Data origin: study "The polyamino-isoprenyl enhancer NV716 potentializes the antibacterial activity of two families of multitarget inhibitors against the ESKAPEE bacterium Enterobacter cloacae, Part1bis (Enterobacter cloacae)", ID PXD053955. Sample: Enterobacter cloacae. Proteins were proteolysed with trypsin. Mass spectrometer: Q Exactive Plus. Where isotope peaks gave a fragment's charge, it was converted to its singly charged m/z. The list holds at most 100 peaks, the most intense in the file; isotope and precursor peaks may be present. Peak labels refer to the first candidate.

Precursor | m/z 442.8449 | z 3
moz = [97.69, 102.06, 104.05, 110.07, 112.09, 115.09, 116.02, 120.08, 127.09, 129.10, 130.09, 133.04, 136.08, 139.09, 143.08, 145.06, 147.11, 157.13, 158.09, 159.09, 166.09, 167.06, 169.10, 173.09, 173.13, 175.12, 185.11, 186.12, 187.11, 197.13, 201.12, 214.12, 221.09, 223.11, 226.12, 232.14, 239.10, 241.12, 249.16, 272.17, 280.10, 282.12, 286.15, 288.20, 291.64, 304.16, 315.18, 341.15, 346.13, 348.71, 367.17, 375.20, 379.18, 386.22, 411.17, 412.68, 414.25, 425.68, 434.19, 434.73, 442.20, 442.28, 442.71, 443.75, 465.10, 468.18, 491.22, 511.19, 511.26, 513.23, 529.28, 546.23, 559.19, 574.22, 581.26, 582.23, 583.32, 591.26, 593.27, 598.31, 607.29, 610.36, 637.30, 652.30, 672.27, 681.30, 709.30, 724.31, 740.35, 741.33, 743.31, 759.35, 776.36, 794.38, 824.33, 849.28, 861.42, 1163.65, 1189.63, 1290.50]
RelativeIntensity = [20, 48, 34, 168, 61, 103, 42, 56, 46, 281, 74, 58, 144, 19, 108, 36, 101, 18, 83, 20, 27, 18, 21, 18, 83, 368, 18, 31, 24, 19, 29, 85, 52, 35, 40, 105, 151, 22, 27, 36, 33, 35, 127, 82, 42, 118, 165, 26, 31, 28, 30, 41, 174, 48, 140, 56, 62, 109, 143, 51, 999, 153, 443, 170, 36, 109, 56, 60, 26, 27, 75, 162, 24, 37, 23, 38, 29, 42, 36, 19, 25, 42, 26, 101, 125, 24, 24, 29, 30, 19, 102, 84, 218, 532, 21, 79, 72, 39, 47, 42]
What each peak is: 175.12: y1, 232.14: y2, 379.18: y3, 593.27: y5, 145.06: b2, 282.12: b3, 411.17: b4, 574.22: b5, 849.28: b7, 158.09: y1-NH3, 315.18: y3-CH4SO, 414.25: y4-CH4SO, 529.28: y5-CH4SO, 546.23: a5, 102.06: imm(E), 104.05: imm(M), 110.07: imm(H), 112.09: imm(R-NH3), 133.04: imm(C(cam)), 136.08: imm(Y)
Call: GSHEYC[Carbamidomethyl]DVM[Oxidation]GR - confident
PTMs: carbamidomethylation on C6 and oxidation on M9 | Chemical formula: C52H79N17O20S2 | Calculated monoisotopic mass: 1325.5129 Da | Precursor error: -0.0 ppm | Matched intensity: 24%